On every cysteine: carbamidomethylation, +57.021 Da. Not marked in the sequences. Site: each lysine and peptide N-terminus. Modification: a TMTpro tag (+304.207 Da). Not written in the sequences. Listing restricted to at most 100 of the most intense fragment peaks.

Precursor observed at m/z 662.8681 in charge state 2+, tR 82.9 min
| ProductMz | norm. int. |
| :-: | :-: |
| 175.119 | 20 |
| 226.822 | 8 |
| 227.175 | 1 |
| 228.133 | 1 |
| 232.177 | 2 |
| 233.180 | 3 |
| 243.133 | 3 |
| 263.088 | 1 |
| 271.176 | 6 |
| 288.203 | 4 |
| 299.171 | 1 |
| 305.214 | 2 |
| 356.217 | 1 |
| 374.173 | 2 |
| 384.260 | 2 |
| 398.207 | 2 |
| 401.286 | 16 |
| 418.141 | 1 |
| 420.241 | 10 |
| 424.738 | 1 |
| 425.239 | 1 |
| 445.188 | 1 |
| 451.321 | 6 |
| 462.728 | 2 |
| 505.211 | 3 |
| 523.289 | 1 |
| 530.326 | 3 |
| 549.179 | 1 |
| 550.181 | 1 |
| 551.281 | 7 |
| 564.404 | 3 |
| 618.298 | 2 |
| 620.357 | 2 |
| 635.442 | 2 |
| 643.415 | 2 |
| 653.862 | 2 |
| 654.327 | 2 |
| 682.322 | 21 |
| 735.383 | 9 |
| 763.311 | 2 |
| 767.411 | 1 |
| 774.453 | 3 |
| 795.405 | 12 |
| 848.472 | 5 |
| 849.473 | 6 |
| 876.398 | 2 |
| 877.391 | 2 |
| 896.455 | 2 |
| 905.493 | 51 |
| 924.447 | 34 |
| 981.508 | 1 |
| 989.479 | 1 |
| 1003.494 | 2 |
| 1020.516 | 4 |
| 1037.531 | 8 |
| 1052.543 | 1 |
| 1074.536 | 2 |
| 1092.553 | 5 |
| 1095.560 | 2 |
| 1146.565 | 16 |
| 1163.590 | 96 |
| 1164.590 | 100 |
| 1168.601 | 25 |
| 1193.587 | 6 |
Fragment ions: 175.119 -> y1 +R; 288.203 -> y2 +L; 401.286 -> y3 +I; 530.326 -> y4 +E; 643.415 -> y5 +I; 774.453 -> y6 +M; 905.493 -> y7 +M; 420.241 -> b1 +D; 551.281 -> b2 +M; 682.322 -> b3 +M; 795.405 -> b4 +I; 924.447 -> b5 +E; 1037.531 -> b6 +I; 271.176 -> y2-NH3; 384.260 -> y3-NH3; 523.289 -> a2; 654.327 -> a3; 767.411 -> a4; 896.455 -> a5; 653.862 -> precursor-H2O^2; 356.217 -> internal-IEI; 374.173 -> internal-MIE; 505.211 -> internal-MMIE; 305.214 -> tag ion
Hits:
1. DMMIEILR (0.99)
Modifications: only the fixed ones | Formula: C51[13C]7H102N12[15N]2O16S2 | Monoisotopic mass: 1323.7215 Da | Precursor mass error: +0.1 ppm | Matched intensity: 39% | Backbone bonds with an ion: 7 of 7 | Precursor neutral mass: 1323.722 Da | Order not shown by the fragments: none

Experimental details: Enzyme: trypsin. The spectra were recorded on Orbitrap Fusion Lumos.